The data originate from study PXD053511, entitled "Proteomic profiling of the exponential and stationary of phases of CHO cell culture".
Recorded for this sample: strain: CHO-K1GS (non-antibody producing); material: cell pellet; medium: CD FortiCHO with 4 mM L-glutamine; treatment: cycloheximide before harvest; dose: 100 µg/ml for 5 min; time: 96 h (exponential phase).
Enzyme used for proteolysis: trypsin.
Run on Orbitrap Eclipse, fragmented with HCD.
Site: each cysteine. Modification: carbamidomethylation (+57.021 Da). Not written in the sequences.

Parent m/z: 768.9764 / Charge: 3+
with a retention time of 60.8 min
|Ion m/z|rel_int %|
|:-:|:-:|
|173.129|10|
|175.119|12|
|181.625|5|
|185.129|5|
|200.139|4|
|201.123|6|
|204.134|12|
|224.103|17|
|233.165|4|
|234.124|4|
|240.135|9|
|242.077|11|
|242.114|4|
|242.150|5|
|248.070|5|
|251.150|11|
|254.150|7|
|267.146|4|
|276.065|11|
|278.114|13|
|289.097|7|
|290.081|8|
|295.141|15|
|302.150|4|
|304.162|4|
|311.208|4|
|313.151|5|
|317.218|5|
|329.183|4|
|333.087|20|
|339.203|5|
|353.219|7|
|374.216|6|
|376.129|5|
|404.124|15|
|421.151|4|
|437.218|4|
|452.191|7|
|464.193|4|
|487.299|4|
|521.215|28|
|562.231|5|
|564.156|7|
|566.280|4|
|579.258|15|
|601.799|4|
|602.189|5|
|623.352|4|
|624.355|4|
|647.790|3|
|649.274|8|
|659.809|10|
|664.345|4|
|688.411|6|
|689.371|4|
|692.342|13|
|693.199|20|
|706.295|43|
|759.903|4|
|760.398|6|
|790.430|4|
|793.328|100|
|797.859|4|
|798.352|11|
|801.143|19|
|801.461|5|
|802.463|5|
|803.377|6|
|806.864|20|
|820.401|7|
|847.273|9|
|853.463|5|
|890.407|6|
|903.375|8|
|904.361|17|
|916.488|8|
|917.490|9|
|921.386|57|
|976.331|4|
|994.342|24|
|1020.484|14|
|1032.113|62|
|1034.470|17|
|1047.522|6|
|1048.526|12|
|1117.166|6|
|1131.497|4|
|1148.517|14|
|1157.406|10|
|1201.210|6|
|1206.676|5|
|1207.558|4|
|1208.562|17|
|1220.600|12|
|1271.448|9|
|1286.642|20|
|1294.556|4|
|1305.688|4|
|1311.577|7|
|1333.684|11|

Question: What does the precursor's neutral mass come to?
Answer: 2303.907 Da, where the mass equals 3 times (m/z − 1.00728).

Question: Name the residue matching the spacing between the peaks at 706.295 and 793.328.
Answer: Observed difference: 87.033. Matching residue: serine (S). Residue mass: 87.032.

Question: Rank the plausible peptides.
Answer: DCGACEPGFYNLQSGQGCER
How sure: high, 99%

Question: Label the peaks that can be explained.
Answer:
175.119 y1
242.150 int(LQ)
248.070 a2
276.065 b2
278.114 int(YN)
289.097 int(CGA)
290.081 int(CE)
302.150 int(PGF)
304.162 y2
329.183 int(LQS)
333.087 b3
376.129 a4
404.124 b4
452.191 y8-H2O^2
464.193 y3
521.215 y4
564.156 b5
579.258 int(PGFYN)
649.274 y5
692.342 int(PGFYNL)
693.199 b6
706.295 y6
793.328 y7
797.859 y14-H2O^2
798.352 y14-NH3^2
806.864 y14^2
847.273 b8
903.375 y8-H2O
904.361 y8-NH3
921.386 y8
976.331 b9-H2O
994.342 b9
1034.470 y9
1131.497 y10-NH3
1148.517 y10
1157.406 b10
1271.448 b11
1294.556 y11-NH3
1311.577 y11

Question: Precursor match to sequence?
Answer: That is an error of +3.5 ppm, since the calculated m/z is 768.9737.

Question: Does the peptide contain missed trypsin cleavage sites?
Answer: None were missed.